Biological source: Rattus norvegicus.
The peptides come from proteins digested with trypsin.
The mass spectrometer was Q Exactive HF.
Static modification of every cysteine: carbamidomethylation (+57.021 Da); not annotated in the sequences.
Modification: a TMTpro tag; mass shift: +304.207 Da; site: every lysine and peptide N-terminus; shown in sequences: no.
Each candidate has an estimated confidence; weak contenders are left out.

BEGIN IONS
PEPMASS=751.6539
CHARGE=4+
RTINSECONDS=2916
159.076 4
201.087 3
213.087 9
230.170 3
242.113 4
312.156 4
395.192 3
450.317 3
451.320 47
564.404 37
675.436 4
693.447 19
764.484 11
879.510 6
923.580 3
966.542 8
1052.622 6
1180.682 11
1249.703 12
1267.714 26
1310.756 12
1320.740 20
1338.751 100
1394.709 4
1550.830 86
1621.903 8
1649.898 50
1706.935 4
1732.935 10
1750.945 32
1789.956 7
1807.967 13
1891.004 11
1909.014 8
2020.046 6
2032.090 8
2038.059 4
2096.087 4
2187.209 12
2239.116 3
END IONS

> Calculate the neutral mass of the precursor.
The m/z less the proton mass (1.00728), all multiplied by 4, is 3002.586 Da.

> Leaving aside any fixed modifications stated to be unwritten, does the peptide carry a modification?
No modification to report.

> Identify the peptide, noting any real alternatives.
KGEEQSAPDVTGTESDAELK, 0.99

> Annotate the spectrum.
internal SA 159.076, internal AE 201.087, internal PD 213.087, internal PDV 312.156, y1 451.320, y2 564.404, y3-H2O 675.436, y3 693.447, y4 764.484, y5 879.510, b3 923.580, y6 966.542, b4 1052.622, b5 1180.682, b6-H2O 1249.703, b6 1267.714, a7 1310.756, b7-H2O 1320.740, b7 1338.751, b9 1550.830, a10 1621.903, b10 1649.898, b11-H2O 1732.935, b11 1750.945, b12-H2O 1789.956, b12 1807.967, b13-H2O 1891.004, b13 1909.014, b14-H2O 2020.046, b14 2038.059

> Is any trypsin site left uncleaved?
1, C-terminal to K1.

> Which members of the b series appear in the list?
b3, b4, b5, b6, b7, b9, b10, b11, b12, b13 and b14.

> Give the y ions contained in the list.
y1, y2, y3, y4, y5 and y6.